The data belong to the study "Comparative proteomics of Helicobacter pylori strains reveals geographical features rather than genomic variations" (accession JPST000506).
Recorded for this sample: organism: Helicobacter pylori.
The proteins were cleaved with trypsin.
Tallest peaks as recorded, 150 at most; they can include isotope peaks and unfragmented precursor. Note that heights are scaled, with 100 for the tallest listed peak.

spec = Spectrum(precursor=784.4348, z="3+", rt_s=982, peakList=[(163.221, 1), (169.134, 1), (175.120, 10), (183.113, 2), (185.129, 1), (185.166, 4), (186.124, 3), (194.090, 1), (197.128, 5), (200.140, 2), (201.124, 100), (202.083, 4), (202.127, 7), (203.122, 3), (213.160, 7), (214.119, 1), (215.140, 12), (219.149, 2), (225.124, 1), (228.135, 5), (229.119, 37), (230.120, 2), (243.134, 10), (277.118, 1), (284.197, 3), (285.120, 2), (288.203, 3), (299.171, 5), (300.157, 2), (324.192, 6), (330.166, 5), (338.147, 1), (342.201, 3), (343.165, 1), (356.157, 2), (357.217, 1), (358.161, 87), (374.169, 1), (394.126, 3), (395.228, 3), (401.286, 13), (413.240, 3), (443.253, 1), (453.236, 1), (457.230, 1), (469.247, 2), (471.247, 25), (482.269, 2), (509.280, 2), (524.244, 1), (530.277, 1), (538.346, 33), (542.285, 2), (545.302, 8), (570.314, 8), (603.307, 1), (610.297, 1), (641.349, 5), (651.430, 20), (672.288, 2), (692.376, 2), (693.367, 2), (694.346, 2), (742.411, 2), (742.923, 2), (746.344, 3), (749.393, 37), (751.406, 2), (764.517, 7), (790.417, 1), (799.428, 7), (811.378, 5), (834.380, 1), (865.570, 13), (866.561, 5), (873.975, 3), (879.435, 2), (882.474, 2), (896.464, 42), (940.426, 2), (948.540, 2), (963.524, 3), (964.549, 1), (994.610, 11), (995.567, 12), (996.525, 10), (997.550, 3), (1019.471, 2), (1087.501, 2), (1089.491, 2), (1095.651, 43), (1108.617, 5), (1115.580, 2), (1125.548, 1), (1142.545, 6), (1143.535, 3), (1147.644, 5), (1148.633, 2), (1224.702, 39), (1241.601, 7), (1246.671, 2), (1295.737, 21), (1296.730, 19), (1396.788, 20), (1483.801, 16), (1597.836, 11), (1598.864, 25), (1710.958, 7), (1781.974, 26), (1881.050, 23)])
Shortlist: {"DIEIVAINSTAETETLLHLIR": "about even", "DIEIVAINSTAETETLLHLLR": "about even"}
Peak identities under the best match: 175.120 = y1; 185.129 = internal AI; 185.166 = internal IV-CO; 197.128 = internal TL-H2O; 201.124 = a2; 202.083 = internal NS; 202.127 = a2 isotope; 213.160 = internal IV; 215.140 = internal TL; 225.124 = internal IE-H2O; 229.119 = b2; 230.120 = b2 isotope; 243.134 = internal IE; 284.197 = internal IVA; 288.203 = y2; 324.192 = internal EIV-H2O; 330.166 = a3; 342.201 = internal EIV; 358.161 = b3; 374.169 = internal NSTA; 401.286 = y3; 413.240 = internal EIVA; 443.253 = a4; 453.236 = b4-H2O; 471.247 = b4; 538.346 = y4; 570.314 = b5; 641.349 = b6; 651.430 = y5; 742.411 = y13^2; 764.517 = y6; 790.417 = y14-H2O^2; 799.428 = y14^2; 865.570 = y7; 882.474 = y16-H2O^2; 994.610 = y8; 1095.651 = y9; 1224.702 = y10; 1295.737 = y11; 1296.730 = y11 isotope; 1396.788 = y12; 1483.801 = y13; 1597.836 = y14; 1710.958 = y15; 1781.974 = y16; 1881.050 = y17
Likely also present: GVAANLEEDSVGVIVFGFGNNIK/3 at m/z 783.74, with 228.135 = b3; 299.171 = b4; 545.302 = y5; 692.376 = y6; 749.393 = y7; 896.464 = y8; 1108.617 = y10; 1241.601 = b13